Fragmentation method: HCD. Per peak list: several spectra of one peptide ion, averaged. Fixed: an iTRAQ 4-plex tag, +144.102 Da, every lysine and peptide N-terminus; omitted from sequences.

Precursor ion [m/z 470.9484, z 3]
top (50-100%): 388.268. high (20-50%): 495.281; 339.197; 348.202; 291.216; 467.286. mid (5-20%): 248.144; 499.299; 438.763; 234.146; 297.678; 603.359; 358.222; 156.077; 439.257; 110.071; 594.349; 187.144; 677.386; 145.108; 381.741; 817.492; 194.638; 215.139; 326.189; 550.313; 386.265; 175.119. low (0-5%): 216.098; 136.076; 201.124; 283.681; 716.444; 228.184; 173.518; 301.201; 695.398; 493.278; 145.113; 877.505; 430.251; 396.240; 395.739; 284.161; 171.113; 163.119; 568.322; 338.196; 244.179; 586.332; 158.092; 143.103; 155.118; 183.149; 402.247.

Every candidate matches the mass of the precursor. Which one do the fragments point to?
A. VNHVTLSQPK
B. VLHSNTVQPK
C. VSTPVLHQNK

Answer: A, VNHVTLSQPK.

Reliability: 0.99
Peaks accounted for:
m/z 110.07: immonium H
m/z 145.11: tag ion
m/z 187.14: int TL-CO
m/z 194.64: y2^2+
m/z 201.12: int VT
m/z 215.14: int TL
m/z 216.10: int SQ
m/z 244.18: b1
m/z 248.14: b3^2+
m/z 291.22: y1
m/z 297.68: b4^2+
m/z 339.20: b5-H2O^2+
m/z 348.20: b5^2+
m/z 358.22: b2
m/z 388.27: y2
m/z 395.74: b6-H2O^2+
m/z 396.24: b6-H2O^2+ M+1
m/z 439.26: b7-H2O^2+
m/z 467.29: a3
m/z 495.28: b3
m/z 499.30: y3-NH3
m/z 586.33: y4-NH3
m/z 594.35: b4
m/z 603.36: y4
m/z 677.39: b5-H2O
m/z 695.40: b5
m/z 716.44: y5
m/z 817.49: y6
m/z 877.51: b7-H2O